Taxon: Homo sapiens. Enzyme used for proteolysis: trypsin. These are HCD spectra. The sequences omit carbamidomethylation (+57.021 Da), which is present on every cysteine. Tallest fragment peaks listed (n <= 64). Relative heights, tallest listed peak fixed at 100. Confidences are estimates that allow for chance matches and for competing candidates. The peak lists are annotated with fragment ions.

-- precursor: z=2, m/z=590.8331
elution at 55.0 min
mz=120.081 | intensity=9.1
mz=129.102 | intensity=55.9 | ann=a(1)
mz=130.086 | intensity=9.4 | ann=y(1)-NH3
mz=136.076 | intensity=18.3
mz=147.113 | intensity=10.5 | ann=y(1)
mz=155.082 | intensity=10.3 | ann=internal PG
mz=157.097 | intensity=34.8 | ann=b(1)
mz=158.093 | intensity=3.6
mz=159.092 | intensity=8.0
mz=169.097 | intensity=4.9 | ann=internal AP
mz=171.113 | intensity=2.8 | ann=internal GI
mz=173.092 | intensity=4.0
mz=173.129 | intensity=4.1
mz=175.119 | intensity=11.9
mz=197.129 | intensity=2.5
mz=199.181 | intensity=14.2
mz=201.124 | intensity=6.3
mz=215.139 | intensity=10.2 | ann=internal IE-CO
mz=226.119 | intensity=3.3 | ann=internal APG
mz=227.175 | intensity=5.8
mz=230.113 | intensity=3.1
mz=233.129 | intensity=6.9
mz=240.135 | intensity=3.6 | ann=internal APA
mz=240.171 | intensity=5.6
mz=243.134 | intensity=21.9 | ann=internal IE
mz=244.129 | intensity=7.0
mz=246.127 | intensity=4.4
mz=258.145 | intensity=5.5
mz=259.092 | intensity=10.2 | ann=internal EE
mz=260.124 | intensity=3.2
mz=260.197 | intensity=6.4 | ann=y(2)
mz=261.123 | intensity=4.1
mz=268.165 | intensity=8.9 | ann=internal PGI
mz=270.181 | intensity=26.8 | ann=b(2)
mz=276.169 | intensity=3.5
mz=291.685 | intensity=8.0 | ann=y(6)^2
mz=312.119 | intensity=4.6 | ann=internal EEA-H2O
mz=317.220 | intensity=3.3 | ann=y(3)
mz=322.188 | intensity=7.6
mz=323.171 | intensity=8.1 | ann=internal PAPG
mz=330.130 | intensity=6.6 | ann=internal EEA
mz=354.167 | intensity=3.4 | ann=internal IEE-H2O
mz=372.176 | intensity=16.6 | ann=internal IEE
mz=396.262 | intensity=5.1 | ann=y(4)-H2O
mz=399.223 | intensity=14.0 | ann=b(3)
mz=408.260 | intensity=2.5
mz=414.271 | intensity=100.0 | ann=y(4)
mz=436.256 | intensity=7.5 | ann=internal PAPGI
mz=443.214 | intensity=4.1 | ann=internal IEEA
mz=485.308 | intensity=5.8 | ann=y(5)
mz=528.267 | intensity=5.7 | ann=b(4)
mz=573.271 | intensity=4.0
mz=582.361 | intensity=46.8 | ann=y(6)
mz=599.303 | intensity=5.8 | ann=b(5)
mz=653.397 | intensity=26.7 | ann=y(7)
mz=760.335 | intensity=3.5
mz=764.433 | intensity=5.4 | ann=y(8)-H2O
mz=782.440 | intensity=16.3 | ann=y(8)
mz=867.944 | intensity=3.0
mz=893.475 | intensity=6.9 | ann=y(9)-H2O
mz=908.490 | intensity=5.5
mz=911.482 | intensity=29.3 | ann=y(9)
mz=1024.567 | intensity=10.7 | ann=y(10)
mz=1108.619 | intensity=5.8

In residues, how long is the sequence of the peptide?
11 residues.

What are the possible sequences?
{"[Carbamyl]-IIEEAPAPGIK": 0.99}

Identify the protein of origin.
Methylcrotonoyl-CoA carboxylase subunit alpha, mitochondrial (MCCC1, Q96RQ3), residues 285 to 295.

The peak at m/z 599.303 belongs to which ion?
The signal at m/z 599.303 is annotated b(5): the first 5 residues (IIEEA), charge 1+.

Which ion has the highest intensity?
You are looking at y(4) at m/z 414.271, which corresponds to the last 4 residues (PGIK), charge 1+.

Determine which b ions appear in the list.
b1, b2, b3, b4 and b5.